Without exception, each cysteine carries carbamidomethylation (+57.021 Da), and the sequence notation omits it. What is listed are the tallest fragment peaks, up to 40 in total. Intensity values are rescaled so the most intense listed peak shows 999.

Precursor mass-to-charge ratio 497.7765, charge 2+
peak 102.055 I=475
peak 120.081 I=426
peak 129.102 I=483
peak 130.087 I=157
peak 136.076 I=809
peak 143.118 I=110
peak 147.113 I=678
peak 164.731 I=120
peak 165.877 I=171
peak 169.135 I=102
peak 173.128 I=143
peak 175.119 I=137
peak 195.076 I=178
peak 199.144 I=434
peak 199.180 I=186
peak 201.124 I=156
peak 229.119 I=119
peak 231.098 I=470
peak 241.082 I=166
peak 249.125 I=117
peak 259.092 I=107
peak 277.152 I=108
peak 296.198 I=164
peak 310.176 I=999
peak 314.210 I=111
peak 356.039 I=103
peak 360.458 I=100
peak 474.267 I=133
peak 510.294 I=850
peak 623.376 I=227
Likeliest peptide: EEIISIYK
How sure: 98%
Molecular formula: C46H75N9O15
Theoretical neutral mass: 993.5383 Da
Share of listed intensity explained: 71%
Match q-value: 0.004
Species: Bacillus amyloliquefaciens
Observed mass: 993.538 Da
Order taken from the database: S5-I6
Matched peaks:
102.06  a1
129.10  y1-18
130.09  y1-17
136.08  Y immonium
147.11  y1
173.13  internal IS-28
201.12  internal IS
231.10  a2
241.08  b2-18
259.09  b2
277.15  internal IY
296.20  internal IIS-18
310.18  y2
314.21  internal IIS
510.29  y4
623.38  y5

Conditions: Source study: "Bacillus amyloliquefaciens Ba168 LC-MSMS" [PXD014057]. Species: Bacillus amyloliquefaciens. Culture supernatant proteins precipitated with ammonium sulfate, FASP digestion with trypsin, C18 desalting; nanoLC-MS/MS on C18 (60 min gradient) with Q Exactive, positive mode, data-dependent top10 HCD. Recorded for this sample: strain: Ba168 (CGMCC 6462); material: culture supernatant proteins; medium: inorganic nitrogen medium (glucose, ammonium sulfate); time: 72 h; extract: ammonium sulfate precipitate, tryptic digest. Enzyme: trypsin. Note that the instrument was Q Exactive.